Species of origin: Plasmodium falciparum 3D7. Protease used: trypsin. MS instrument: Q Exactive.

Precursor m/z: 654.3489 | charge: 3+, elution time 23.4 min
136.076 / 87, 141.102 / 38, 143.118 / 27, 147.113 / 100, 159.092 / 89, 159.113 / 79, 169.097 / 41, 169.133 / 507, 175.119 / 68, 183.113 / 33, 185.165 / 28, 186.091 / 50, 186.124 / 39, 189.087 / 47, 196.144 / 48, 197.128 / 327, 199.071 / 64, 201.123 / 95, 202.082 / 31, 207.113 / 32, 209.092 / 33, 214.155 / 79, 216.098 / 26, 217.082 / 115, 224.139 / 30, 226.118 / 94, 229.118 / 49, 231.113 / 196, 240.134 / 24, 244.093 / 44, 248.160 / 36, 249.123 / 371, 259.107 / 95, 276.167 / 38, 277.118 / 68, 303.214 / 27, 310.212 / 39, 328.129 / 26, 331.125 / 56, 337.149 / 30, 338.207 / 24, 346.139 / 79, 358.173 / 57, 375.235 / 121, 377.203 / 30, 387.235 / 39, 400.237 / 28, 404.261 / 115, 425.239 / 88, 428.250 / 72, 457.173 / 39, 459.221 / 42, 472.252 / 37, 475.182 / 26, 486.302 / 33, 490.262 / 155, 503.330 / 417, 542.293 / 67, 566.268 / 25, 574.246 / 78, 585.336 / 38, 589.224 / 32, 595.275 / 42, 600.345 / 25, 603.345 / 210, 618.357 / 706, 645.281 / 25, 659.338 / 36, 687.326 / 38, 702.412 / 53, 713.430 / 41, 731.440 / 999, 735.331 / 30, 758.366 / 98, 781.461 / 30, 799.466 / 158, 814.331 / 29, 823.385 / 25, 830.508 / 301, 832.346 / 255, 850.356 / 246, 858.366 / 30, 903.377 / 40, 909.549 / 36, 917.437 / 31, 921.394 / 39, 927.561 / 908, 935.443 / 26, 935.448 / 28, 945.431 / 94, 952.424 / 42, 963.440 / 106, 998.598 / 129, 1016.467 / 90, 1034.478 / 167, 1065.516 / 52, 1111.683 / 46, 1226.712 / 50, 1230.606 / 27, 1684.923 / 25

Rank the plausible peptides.
EFSENKDIAPVIDVTRK
Confidence in the match: 0.99

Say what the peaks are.
int. AP-CO: 141.102
y1: 147.113
int. AP: 169.097
int. PV-CO: 169.133
int. VT-H2O: 183.113
int. SE-CO: 189.087
int. PV: 197.128
int. SE-H2O: 199.071
int. VT: 201.123
int. EN-CO: 216.098
int. SE: 217.082
int. DI: 229.118
int. EN: 244.093
a2: 249.123
b2-H2O: 259.107
b2: 277.118
y2: 303.214
int. PVI: 310.212
int. SEN: 331.125
b3-H2O: 346.139
int. NKD: 358.173
y3-NH3: 387.235
y3: 404.261
int. PVID: 425.239
int. KDIA: 428.250
int. SENK: 459.221
int. DVTR: 472.252
b4-H2O: 475.182
y4-NH3: 486.302
y4: 503.330
b10²⁺: 566.268
b5-H2O: 589.224
y5-H2O: 600.345
y5: 618.357
y6-H2O: 713.430
y6: 731.440
b6: 735.331
y7: 830.508
b7-H2O: 832.346
b7: 850.356
y8-H2O: 909.549
y8: 927.561
a8: 935.443
b8-H2O: 945.431
b8: 963.440
y9: 998.598
b9-H2O: 1016.467
b9: 1034.478
y10: 1111.683
y11: 1226.712
b11: 1230.606
y15: 1684.923

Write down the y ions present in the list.
y1, y2, y3, y4, y5, y6, y7, y8, y9, y10, y11 and y15.

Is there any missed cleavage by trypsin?
The missed-cleavage count is 2, with no cut after K6 and R16.

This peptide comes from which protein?
60S ribosomal protein L27a, putative (PF3D7_0618300, C6KT23), residues 89 to 105.